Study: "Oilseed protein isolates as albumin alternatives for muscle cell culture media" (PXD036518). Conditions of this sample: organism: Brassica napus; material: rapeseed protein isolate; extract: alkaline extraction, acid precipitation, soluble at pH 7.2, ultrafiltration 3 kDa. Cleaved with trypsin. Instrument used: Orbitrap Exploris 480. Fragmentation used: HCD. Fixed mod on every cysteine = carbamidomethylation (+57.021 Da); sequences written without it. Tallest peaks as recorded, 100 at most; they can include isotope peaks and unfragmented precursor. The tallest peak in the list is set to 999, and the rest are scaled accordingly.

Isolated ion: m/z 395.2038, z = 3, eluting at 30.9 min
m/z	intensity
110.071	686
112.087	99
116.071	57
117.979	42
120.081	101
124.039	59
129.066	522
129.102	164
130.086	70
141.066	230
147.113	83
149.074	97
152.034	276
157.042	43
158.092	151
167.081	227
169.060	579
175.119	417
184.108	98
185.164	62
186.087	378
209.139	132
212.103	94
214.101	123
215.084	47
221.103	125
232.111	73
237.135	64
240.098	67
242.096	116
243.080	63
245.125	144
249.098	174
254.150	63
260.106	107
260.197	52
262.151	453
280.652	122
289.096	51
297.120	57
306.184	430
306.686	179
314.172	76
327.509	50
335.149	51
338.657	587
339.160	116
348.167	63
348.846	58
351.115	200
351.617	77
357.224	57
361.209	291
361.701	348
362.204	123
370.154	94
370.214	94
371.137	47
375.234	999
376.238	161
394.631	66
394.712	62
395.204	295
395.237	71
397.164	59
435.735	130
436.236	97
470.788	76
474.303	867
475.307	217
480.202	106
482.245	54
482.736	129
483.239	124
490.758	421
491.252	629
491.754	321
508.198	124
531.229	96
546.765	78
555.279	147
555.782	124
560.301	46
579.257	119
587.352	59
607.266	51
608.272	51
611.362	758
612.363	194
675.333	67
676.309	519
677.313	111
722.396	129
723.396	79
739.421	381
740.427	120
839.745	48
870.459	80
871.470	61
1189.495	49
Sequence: GQQMQHVISR
Chance of being right: 0.99
Not ruled out: none close
Theoretical neutral mass: 1182.5928 Da; Intensity explained: 62%; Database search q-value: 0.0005; Neutral mass: 1182.590 Da; Cleavage: one end was not made by the enzyme; Residues the ladder does not order: G1-Q2
Interpreted peaks: 110.071 (imm(H)), 112.087 (imm(R-NH3)), 158.092 (a2+), 169.060 (b2-NH3+), 175.119 (y1+), 186.087 (b2+), 209.139 (int HV-CO), 232.111 (int QM-CO), 237.135 (int HV), 245.125 (y2-NH3+), 260.106 (int QM), 262.151 (y2+), 297.120 (b3-NH3+), 306.184 (y5++), 306.686 (y5++ iso1), 357.224 (y3-H2O+), 361.209 (y6-H2O++), 361.701 (y6-NH3++), 362.204 (y6-NH3++ iso1), 370.214 (y6++), 375.234 (y3+), 376.238 (y3+ iso1), 395.204 (precursor+++), 397.164 (int MQH), 435.735 (y7++), 436.236 (y7++ iso1), 474.303 (y4+), 475.307 (y4+ iso1), 490.758 (y8-H2O++), 491.252 (y8-NH3++), 491.754 (y8-NH3++ iso1), 555.279 (y9-NH3++), 555.782 (y9-NH3++ iso1), 611.362 (y5+), 612.363 (y5+ iso1), 722.396 (y6-NH3+), 723.396 (y6-NH3+ iso1), 739.421 (y6+), 740.427 (y6+ iso1), 870.459 (y7+), 871.470 (y7+ iso1)